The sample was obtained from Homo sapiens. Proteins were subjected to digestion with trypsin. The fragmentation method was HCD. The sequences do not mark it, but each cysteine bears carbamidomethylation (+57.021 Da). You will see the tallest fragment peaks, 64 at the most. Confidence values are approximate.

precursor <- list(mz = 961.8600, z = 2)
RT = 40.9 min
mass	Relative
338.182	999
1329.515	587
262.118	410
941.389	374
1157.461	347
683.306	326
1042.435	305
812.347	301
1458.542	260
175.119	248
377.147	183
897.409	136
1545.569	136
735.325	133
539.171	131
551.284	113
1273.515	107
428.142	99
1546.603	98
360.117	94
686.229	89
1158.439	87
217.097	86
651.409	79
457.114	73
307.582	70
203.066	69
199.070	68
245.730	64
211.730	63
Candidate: FNDSEGDDTEETEDYR as its M+1 isotope, probability 0.90
Modified residues: none
Molecular formula: C77H108N20O38
Bonds covered: 11 of 15
Organism: Homo sapiens
Measured neutral mass: 1921.705 Da (M+1 peak)
Fragment matches: 338.182 [y2] | 1329.515 [y11] | 262.118 [b2] | 941.389 [y7] | 1157.461 [y9] | 683.306 [y5] | 1042.435 [y8] | 812.347 [y6] | 1458.542 [y12] | 175.119 [y1] | 377.147 [b3] | 1545.569 [y13] | 360.117 [b3-NH3] | 203.066 [internal DS]